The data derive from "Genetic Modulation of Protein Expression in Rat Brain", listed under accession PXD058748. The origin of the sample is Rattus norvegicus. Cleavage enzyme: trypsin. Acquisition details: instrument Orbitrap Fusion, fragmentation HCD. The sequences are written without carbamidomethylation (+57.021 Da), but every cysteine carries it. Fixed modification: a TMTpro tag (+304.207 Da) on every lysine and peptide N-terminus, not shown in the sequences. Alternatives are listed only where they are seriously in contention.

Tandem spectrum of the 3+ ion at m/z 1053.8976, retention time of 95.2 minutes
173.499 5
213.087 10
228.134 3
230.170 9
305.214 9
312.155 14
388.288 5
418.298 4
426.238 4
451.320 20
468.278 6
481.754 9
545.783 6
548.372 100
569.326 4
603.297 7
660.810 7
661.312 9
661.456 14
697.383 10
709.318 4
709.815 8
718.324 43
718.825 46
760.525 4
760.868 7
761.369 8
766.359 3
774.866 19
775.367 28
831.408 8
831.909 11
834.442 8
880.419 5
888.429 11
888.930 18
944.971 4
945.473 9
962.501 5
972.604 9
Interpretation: YTQHQQDDDLLNLIDAPDVLPK
Probability correct: 99%
Not ruled out: none
Mods: only the fixed ones; Elemental formula: C128[13C]14H225N31[15N]4O45; Calculated mass: 3158.6745 Da; Precursor error: -1.1 ppm; Bonds covered: 18 of 21; From protein: Rhophilin-2 (Rhpn2, D4A8N7); Location: 457-478; Species: Rattus norvegicus
Fragment assignments:
- y2+, 548.372
- b9++ 13C, 718.825
- b9++, 718.324
- b10++ 13C, 775.367
- y1+, 451.320
- b10++, 774.866
- b12++ 13C, 888.930
- y3+, 661.456
- int PDV, 312.155
- b12++, 888.429
- b11++ 13C, 831.909
- b3+, 697.383
- int PD, 213.087
- b5++, 481.754
- y6+, 972.604
- b8++ 13C, 661.312
- whole tag, 305.214
- b5-NH3+, 945.473
- b4+, 834.442
- b11++, 831.408
- b9-NH3++, 709.815
- b7++, 603.297
- b8++, 660.810
- b6++, 545.783
- b1+, 468.278
- b5+, 962.501
- b9-H2O++, 709.318
- b2+, 569.326
- y4+, 760.525
- b13++, 944.971
- int LN, 228.134
- b10-NH3++, 766.359